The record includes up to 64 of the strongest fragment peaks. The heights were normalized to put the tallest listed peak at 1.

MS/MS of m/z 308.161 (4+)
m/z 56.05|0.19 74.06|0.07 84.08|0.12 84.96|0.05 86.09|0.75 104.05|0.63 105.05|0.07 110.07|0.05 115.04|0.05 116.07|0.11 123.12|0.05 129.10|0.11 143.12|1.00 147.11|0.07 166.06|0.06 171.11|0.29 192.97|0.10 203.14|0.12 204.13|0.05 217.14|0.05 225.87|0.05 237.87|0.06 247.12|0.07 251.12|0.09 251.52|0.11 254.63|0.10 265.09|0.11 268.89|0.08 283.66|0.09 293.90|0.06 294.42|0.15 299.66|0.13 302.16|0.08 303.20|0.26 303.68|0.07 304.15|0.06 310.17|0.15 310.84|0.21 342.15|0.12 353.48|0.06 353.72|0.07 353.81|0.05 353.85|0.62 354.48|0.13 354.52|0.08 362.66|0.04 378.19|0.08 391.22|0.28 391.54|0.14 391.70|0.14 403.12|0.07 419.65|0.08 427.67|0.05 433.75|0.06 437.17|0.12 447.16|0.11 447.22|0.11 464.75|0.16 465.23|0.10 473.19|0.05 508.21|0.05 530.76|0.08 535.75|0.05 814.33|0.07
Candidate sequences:
- GLMFHGFHGVK [strong, 90%]
Share of listed intensity explained: 50%
Precursor neutral mass: 1228.615 Da
Order taken from the database: H5-H8, G9-K11
Peak labels:
Imm-L/I	86.09
Imm-M	104.05
Imm-M M+1	105.05
a2	143.12
b2	171.11
b3	302.16
y3	303.20
y8^3	310.17
y9^3	353.85
y7^2	391.22
y10^3	391.54
y8^2	464.75

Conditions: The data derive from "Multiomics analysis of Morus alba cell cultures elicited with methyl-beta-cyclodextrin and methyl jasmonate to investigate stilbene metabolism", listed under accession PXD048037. The sample derives from Morus alba. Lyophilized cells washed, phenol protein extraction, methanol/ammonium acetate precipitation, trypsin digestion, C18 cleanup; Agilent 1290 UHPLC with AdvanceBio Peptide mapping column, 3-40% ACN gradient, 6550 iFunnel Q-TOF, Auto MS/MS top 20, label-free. Sample conditions: material: suspension culture cells; extract: total protein, phenol extraction, tryptic digest. enzyme=trypsin. Data were collected with CID fragmentation on 6550 iFunnel Q-TOF LC/MS.